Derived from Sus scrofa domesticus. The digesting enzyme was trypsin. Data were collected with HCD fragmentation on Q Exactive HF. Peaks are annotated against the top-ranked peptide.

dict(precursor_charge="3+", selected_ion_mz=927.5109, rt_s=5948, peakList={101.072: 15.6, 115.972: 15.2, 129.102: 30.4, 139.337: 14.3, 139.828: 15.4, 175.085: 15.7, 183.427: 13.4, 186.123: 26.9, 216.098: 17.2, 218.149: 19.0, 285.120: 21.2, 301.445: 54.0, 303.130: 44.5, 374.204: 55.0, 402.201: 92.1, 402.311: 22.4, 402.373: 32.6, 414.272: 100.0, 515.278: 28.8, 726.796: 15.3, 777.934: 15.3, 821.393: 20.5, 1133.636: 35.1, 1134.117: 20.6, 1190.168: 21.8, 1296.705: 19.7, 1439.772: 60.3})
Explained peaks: 218.149 (y2 +AK), 414.272 (y4 +PV), 1439.772 (y14), 1133.636 (y23++), 1190.168 (y24++ +I), 1296.705 (y26++ +NV), 303.130 (b3 +STN), 402.201 (b4 +V), 515.278 (b5 +I), 129.102 (y1-H2O), 285.120 (b3-H2O), 374.204 (a4), 216.098 (int(TN)), 101.072 (imm. Q)
What it could be:
1. STNVIVDSGGGLLKPTVASQNQSLPVAK 0.90
Modifications: none | Precursor mass error: +1.0 ppm | Backbone bonds with an ion: 7 of 27 | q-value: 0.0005 | Protein: Phosphatidylinositol-binding clathrin assembly protein (PICALM, A0A5G2RAI6) | Position in protein: 524-551 | Protein's organism: Sus scrofa | Observed mass: 2779.511 Da | Residues whose order the peaks leave open: S1-T2, V6-K14, P15-L24, P25-V26, A27-K28